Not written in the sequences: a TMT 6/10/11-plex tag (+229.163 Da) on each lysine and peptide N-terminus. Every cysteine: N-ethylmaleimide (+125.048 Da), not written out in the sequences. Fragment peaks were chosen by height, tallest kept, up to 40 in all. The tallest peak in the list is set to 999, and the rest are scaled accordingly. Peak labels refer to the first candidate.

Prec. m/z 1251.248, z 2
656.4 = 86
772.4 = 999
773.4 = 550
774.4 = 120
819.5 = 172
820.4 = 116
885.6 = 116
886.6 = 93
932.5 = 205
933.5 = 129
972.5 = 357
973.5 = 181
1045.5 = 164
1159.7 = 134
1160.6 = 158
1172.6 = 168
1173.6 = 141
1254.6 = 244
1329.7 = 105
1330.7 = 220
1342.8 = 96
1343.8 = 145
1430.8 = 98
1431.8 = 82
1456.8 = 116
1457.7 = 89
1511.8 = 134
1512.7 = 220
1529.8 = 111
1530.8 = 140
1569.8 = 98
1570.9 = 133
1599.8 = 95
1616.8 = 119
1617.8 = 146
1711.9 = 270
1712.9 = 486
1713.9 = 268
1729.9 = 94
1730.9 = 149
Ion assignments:
656.4,b5
772.4,y5
773.4,y5 13C
819.5,b6
820.4,b6 13C
885.6,y6
932.5,b7
933.5,b7 13C
972.5,y7
973.5,y7 13C
1045.5,b8
1159.7,b9
1172.6,y9
1173.6,y9 13C
1329.7,b11
1342.8,y11
1430.8,b12
1431.8,b12 13C
1456.8,y12
1457.7,y12 13C
1511.8,b13-H2O
1512.7,b13-NH3
1529.8,b13
1569.8,y13
1599.8,b14-NH3
1616.8,b14
1617.8,b14 13C
1711.9,b15-H2O
1712.9,b15-NH3
1713.9,b15-NH3 13C
1729.9,b15
Top candidate: ALNAGYILNGLTVSIPGLEK
Match confidence: confident
Alternatives: n/a
Share of listed intensity explained: 81%
Cleavages seen: 10 of 19
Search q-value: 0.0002
Neutral mass: 2500.481 Da
Residues the ladder does not order: A1-G5, G10-L11, P16-K20

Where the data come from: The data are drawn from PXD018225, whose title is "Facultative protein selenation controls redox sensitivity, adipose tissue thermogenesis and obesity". This one is from Mus musculus. The study developed a mass spectrometric method to detect selenium incorporated into proteins in place of sulfur, focusing on thermogenic adipose tissue in mice. It examined facultative selenocysteine incorporation at cysteine sites such as UCP1 C253 and the effect of dietary selenium supplementation. Digestion protease: trypsin. MS/MS on LTQ Orbitrap Velos, fragmentation by CID. Fragments were measured at unit resolution, so match them within 0.5 m/z.